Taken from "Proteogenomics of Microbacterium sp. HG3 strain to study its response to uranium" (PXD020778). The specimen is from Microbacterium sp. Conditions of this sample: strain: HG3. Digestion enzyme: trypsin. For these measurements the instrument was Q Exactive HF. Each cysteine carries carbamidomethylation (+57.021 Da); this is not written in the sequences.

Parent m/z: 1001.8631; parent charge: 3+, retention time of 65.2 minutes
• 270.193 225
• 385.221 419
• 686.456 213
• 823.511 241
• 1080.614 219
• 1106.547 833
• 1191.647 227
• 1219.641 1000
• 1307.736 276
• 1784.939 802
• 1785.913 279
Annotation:
686.456,y6+
823.511,y7+ +H
1080.614,y9+ +QE
1307.736,y11+ +NL
1784.939,y16+
270.193,b2+ +LR
385.221,b3+ +N(+0.98)
1106.547,b10+
1219.641,b11+ +I
Best match: LRN(+0.98)GTEVTAYIPGEGHNLQEHSLVLVR (moderate, 80%)
Observed mass: 3002.567 Da